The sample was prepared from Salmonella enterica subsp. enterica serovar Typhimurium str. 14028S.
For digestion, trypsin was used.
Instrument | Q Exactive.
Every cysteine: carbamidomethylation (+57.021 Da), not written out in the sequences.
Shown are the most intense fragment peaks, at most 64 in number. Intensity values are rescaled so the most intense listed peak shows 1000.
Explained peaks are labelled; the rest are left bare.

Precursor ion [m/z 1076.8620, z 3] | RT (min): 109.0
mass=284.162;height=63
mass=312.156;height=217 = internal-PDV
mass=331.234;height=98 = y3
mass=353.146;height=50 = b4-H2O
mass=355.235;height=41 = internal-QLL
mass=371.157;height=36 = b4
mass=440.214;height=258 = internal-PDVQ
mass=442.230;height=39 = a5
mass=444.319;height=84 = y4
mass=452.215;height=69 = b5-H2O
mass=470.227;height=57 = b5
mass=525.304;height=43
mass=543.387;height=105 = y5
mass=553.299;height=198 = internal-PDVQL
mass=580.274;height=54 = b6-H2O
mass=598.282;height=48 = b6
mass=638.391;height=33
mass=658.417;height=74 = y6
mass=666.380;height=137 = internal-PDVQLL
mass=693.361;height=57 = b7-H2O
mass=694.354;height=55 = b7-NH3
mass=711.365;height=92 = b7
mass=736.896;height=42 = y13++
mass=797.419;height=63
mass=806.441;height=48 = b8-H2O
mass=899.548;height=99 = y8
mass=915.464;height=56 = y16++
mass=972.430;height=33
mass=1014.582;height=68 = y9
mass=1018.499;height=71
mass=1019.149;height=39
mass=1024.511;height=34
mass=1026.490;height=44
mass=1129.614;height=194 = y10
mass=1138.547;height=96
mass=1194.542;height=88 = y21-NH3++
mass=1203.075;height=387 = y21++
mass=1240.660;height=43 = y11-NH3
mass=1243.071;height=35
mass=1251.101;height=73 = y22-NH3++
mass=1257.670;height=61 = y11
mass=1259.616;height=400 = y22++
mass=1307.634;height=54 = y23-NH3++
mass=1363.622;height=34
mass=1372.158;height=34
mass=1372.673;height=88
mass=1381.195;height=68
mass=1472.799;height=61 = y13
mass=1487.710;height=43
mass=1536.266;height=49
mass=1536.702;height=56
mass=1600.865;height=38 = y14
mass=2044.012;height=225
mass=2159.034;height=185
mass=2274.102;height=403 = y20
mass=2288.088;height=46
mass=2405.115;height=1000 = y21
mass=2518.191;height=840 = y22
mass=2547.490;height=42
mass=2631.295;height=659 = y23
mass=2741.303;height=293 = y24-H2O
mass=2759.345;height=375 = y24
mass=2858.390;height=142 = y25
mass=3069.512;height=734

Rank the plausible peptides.
SAPDVQLLMNDSQNDQSKQN(+0.98)DQIDVLLAK
Estimated confidence: confident, 98%

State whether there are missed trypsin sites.
1 in total, after K18.

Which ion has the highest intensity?
The ion y21 accounts for m/z 2405.115: the last 21 residues (MNDSQNDQSKQNDQIDVLLAK), charge 1+.

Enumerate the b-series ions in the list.
b4, b5, b6 and b7.

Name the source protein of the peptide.
D-galactose/methyl-galactoside binding periplasmic protein MglB (mglB, P23905, Salmonella typhimurium), residues 53 to 81; it is shared, with other genes numbering 5.